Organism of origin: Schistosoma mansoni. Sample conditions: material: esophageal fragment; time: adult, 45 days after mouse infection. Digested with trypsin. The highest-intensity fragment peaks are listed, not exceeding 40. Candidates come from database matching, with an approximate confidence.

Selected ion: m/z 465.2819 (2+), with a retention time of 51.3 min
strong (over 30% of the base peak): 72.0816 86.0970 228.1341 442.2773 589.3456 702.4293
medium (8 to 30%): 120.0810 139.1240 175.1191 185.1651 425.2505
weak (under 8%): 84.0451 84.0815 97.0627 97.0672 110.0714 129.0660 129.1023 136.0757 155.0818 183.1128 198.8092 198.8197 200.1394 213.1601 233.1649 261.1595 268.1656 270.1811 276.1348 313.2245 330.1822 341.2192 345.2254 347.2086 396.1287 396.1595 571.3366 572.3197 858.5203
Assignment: AGVIFPGIR
Estimated confidence: confident
Elemental formula: C44H72N12O10 | Theoretical neutral mass: 928.5494 Da | Mass error: -0.2 ppm | Share of listed intensity explained: 89% | Stretches of unproven order: G7-I8
Fragment ions: 175.1191 = y1 | 345.2254 = y3 | 442.2773 = y4 | 589.3456 = y5 | 702.4293 = y6 | 858.5203 = y8 | 129.0660 = b2 | 228.1341 = b3 | 341.2192 = b4 | 425.2505 = y4-NH3 | 572.3197 = y5-NH3 | 200.1394 = a3 | 313.2245 = a4 | 155.0818 = internal PG | 185.1651 = internal VI-CO | 213.1601 = internal VI | 233.1649 = internal IF-CO | 261.1595 = internal IF | 268.1656 = internal PGI | 270.1811 = internal GVI | 72.0816 = imm V | 86.0970 = imm L/I | 120.0810 = imm F